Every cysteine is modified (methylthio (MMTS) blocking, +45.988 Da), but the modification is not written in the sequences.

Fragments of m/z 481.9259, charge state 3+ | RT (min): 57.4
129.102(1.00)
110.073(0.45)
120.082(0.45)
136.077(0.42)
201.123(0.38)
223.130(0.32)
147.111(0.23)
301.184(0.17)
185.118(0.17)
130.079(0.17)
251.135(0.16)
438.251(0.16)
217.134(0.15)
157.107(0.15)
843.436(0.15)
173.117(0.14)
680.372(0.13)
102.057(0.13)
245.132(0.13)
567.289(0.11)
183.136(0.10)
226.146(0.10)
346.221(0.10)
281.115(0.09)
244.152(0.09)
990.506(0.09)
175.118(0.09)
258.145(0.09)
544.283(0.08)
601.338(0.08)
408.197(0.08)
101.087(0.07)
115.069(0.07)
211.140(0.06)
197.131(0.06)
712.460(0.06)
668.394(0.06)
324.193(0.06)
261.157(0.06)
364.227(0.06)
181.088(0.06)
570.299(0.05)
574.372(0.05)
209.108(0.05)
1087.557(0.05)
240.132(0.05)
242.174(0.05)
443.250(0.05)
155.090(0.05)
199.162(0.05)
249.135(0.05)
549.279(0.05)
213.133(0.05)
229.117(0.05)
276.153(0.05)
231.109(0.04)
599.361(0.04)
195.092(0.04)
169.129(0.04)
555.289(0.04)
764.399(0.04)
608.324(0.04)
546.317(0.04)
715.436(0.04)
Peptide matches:
#1 DIKPFYLEHGPK (prob. 0.99)
Elemental formula: C69H102N16O18 | Theoretical neutral mass: 1442.7558 Da | Precursor mass error: +0.0 ppm | Share of listed intensity explained: 53% | Precursor neutral mass: 1442.756 Da | Residues whose order the peaks leave open: D1-I2, G10-P11
Peak assignments:
  147.111 y1+
  301.184 y3+
  438.251 y4+
  567.289 y5+
  680.372 y6+
  843.436 y7+
  990.506 y8+
  1087.557 y9+
  544.283 y9++
  608.324 y10++
  229.117 b2+
  601.338 b5+
  764.399 b6+
  129.102 y1-H2O+
  549.279 y5-H2O+
  201.123 a2+
  110.073 immonium H
  120.082 immonium F
  136.077 immonium Y

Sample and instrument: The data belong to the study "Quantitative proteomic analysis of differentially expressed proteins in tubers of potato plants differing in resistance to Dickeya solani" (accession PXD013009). organism=Solanum tuberosum. The sample: material: tuber tissue. Protease for the digest: trypsin. Data were collected on Q Exactive.